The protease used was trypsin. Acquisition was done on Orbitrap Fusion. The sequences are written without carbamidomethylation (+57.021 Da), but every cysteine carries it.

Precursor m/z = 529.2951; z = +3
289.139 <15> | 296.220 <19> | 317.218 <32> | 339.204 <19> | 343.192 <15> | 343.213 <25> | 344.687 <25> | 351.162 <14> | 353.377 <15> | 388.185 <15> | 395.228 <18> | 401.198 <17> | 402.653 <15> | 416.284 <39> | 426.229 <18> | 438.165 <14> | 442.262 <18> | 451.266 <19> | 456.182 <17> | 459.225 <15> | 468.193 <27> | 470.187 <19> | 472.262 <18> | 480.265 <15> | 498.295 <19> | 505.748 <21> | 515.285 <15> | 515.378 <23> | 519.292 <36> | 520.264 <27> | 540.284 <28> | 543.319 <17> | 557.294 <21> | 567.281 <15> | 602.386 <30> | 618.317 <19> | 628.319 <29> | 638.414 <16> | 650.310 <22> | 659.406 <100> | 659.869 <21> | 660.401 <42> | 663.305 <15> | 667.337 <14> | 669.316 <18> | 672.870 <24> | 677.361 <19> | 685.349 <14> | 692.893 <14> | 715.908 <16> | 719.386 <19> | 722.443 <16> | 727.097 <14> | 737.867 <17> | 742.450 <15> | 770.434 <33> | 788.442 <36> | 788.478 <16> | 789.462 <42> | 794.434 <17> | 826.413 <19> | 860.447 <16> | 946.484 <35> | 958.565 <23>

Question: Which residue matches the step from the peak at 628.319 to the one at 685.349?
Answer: Here the gap is 57.030, a match for glycine (G) with its residue mass of 57.021.

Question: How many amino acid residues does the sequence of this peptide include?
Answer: It has 16 residues.

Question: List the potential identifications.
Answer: TIVENAGLEGSVVVAK
Match probability: 0.99

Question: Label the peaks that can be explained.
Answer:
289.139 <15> ? | 296.220 <19> ? | 317.218 <32> y3 | 339.204 <19> ? | 343.192 <15> ? | 343.213 <25> ? | 344.687 <25> ? | 351.162 <14> ? | 353.377 <15> ? | 388.185 <15> ? | 395.228 <18> ? | 401.198 <17> ? | 402.653 <15> ? | 416.284 <39> y4 | 426.229 <18> ? | 438.165 <14> ? | 442.262 <18> y9-H2O^2+ | 451.266 <19> y9^2+ | 456.182 <17> ? | 459.225 <15> ? | 468.193 <27> ? | 470.187 <19> ? | 472.262 <18> ? | 480.265 <15> ? | 498.295 <19> ? | 505.748 <21> ? | 515.285 <15> ? | 515.378 <23> ? | 519.292 <36> ? | 520.264 <27> ? | 540.284 <28> ? | 543.319 <17> ? | 557.294 <21> b5 | 567.281 <15> ? | 602.386 <30> y6 | 618.317 <19> ? | 628.319 <29> b6 | 638.414 <16> ? | 650.310 <22> ? | 659.406 <100> y7 | 659.869 <21> ? | 660.401 <42> ? | 663.305 <15> ? | 667.337 <14> b7-H2O | 669.316 <18> ? | 672.870 <24> ? | 677.361 <19> y14-H2O^2+ | 685.349 <14> b7 | 692.893 <14> ? | 715.908 <16> ? | 719.386 <19> ? | 722.443 <16> ? | 727.097 <14> ? | 737.867 <17> ? | 742.450 <15> ? | 770.434 <33> y8-H2O | 788.442 <36> y8 | 788.478 <16> ? | 789.462 <42> ? | 794.434 <17> ? | 826.413 <19> ? | 860.447 <16> ? | 946.484 <35> ? | 958.565 <23> y10

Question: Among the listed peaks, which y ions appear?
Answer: y3, y4, y6, y7, y8, y9 and y10.

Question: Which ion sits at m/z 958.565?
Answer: Peak at m/z 958.565, assigned y10: the last 10 residues (GLEGSVVVAK), charge 1+.